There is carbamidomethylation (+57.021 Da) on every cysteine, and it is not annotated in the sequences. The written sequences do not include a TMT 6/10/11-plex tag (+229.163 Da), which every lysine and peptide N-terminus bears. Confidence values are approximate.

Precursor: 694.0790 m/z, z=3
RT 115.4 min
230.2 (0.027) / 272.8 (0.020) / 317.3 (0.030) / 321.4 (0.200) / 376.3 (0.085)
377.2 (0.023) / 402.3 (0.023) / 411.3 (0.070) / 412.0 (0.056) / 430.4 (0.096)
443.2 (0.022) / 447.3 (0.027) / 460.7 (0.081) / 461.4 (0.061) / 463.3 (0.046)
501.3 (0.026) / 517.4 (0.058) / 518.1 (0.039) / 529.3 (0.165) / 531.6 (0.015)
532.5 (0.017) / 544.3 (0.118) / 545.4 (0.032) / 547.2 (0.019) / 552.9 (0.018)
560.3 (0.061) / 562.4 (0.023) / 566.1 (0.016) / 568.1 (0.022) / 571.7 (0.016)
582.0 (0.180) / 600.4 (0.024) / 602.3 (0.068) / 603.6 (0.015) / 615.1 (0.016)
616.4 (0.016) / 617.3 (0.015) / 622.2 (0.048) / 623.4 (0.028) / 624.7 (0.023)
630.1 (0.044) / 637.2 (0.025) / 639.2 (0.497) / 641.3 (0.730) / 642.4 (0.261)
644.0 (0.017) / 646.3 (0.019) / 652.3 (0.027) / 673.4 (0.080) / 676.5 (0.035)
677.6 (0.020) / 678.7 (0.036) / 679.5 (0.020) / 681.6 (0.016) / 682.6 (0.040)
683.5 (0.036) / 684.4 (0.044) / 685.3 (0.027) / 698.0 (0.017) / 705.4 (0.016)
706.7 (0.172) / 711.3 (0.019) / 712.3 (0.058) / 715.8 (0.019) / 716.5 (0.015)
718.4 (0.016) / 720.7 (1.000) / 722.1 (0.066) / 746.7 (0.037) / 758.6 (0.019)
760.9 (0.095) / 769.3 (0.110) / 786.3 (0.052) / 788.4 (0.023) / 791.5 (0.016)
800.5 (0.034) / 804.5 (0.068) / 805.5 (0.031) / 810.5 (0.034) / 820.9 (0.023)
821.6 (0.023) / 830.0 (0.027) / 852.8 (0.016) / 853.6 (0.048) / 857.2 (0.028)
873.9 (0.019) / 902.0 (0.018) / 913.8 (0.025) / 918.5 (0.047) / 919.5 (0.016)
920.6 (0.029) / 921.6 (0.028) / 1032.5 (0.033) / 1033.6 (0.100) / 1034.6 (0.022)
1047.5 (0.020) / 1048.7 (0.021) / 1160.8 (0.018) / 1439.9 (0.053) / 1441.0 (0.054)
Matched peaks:
376.3	y1
447.3	y2
544.3	y3
641.3	y4
321.4	y4^2+
804.5	y5
918.5	y6
1047.5	y7
684.4	b4
821.6	b5
920.6	b6
460.7	b6^2+
1033.6	b7
517.4	b7^2+
582.0	b8^2+
639.2	b9^2+
1439.9	b10
720.7	b10^2+
769.3	b11^2+
430.4	y2-NH3
377.2	y1 M+1
545.4	y3 M+1
642.4	y4 M+1
805.5	y5 M+1
919.5	y6 M+1
1034.6	b7 M+1
1441.0	b10 M+1
Peptide: VLIEHVLENYPPAK
Certainty: 99%
Modifications: only the fixed ones
Chemical formula: C92[13C]8H160N20[15N]2O25
Theoretical neutral mass: 2079.2134 Da
Bonds covered: 10 of 13
Protein: Suppressor of Mek1 (PAPYR_10055, A0ABQ8U9P0)
Location: 889-902
Organism: Paratrimastix pyriformis

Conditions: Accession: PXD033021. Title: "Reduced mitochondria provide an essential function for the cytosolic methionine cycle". Organism(s): Paratrimastix pyriformis. Conditions of this sample: material: cells; tmt channels: differential centrifugation subcellular fractions (LOPIT). Protein digestion was performed with trypsin. Fragment spectra were generated by CID and measured on Orbitrap Fusion. Fragment m/z values are accurate only to about 0.5.